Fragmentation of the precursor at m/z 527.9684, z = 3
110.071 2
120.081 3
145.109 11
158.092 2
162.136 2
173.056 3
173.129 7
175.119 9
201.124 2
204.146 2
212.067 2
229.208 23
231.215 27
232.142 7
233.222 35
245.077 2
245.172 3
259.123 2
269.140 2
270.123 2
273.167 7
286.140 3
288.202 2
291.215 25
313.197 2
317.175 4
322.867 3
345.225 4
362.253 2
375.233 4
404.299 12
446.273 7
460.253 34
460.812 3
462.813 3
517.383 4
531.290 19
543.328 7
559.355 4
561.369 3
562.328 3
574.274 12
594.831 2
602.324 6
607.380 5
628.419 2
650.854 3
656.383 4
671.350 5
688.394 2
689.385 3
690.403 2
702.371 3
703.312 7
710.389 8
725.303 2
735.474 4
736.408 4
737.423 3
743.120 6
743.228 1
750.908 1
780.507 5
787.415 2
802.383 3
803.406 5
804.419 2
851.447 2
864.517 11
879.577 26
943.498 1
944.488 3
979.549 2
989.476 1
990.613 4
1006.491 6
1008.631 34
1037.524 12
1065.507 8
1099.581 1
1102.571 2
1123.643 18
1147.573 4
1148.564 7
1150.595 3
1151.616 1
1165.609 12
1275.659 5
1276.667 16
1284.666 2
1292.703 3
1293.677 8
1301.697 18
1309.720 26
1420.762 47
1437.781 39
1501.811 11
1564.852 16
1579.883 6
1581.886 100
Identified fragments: none
Best candidate: none found

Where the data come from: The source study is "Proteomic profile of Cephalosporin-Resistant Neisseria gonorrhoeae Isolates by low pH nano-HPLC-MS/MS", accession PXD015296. The sample material stems from Neisseria gonorrhoeae. Experimental condition: material: cells; medium: GC agar; time: 20 h growth; extract: whole-cell lysate, tryptic peptides; itraq channels: reference strain ATCC 49226 (114) and three cephalosporin-resistant clinical isolates (115, 116, 117). The sample was digested using trypsin. Mass spectrometer used: Q Exactive.